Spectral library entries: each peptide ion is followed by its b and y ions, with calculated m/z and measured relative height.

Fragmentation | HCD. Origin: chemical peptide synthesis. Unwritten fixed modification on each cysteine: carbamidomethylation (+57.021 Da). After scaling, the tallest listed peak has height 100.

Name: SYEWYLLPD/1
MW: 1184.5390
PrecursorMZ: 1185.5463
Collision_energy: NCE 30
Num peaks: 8
231.098 71 y2
251.103 48 b2
344.182 21 y3
380.145 100 b3
566.225 51 b4
729.288 61 b5
842.372 49 b6
955.456 25 b7

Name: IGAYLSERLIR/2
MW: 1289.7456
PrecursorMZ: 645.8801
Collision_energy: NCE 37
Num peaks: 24
171.113 54 b2
175.119 100 y1
242.150 53 b3
288.203 7 y2
343.719 2 y5^2
387.235 5 y6^2
401.287 14 y3
405.213 14 b4
443.777 6 y7^2
445.740 2 b8^2
518.297 2 b5
525.309 10 y8^2
557.388 8 y4
560.827 13 y9^2
589.338 27 y10^2
605.329 2 b6
686.431 2 y5
773.463 7 y6
886.547 5 y7
890.473 10 b8
1003.557 9 b9
1049.610 2 y8
1116.641 7 b10
1177.669 3 y10

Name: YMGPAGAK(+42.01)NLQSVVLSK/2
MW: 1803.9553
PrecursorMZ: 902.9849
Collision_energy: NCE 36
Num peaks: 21
147.113 37 y1
234.145 100 y2
295.111 14 b2
347.229 71 y3
352.133 14 b3
446.297 47 y4
520.222 5 b5
545.366 13 y5
632.398 43 y6
727.422 15 y14^2
760.456 20 y7
818.387 4 b8
873.540 25 y8
932.429 6 b9
987.583 37 y9
1045.514 6 b10
1157.689 23 y10
1228.726 13 y11
1285.747 37 y12
1356.785 15 y13
1510.859 8 y15

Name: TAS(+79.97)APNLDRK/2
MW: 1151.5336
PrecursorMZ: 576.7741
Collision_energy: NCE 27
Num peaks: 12
147.113 4 y1
173.092 20 b2
303.214 21 y2
340.090 6 b3
371.714 19 y6^2
407.233 17 y7^2
418.241 7 y3
490.732 16 y8^2
645.368 9 y5
742.421 100 y6
813.458 24 y7
980.456 10 y8

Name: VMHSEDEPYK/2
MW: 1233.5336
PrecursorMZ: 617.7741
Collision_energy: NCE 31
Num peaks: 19
147.113 10 y1
231.116 3 b2
310.176 5 y2
368.175 19 b3
407.229 21 y3
455.207 3 b4
463.190 2 b8^2
502.720 100 y8^2
536.271 9 y4
568.240 23 y9^2
584.250 2 b5
651.298 3 y5
699.277 7 b6
780.341 8 y6
828.319 14 b7
867.373 45 y7
1004.432 31 y8
1088.435 2 b9
1135.472 2 y9